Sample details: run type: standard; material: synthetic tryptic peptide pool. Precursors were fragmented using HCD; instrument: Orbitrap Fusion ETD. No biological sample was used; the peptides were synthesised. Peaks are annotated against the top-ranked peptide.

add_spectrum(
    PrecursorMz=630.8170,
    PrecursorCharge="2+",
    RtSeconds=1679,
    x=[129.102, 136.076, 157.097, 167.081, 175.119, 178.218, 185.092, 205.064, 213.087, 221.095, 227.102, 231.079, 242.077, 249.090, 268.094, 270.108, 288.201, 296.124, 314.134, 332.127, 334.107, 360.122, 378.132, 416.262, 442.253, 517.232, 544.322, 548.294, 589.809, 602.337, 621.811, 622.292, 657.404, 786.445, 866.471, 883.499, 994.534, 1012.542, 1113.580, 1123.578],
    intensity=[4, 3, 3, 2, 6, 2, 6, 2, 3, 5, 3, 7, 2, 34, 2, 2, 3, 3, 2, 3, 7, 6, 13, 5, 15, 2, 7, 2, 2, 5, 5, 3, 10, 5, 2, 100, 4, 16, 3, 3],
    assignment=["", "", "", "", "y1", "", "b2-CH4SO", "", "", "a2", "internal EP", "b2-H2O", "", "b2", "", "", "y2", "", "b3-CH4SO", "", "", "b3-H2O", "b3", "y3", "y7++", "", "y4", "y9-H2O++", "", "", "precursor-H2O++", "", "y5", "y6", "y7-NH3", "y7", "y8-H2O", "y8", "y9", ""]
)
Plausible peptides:
1. M(+15.99)TEPELQQLR [firm]
Modified residues: oxidation on M1
Formula: C52H89N15O19S
Calculated monoisotopic mass: 1259.6180 Da
Explained intensity: 83%
Bond coverage: 9 of 9
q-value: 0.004
Precursor neutral mass: 1259.619 Da
Termini: one end was not made by the enzyme
Order not shown by the fragments: none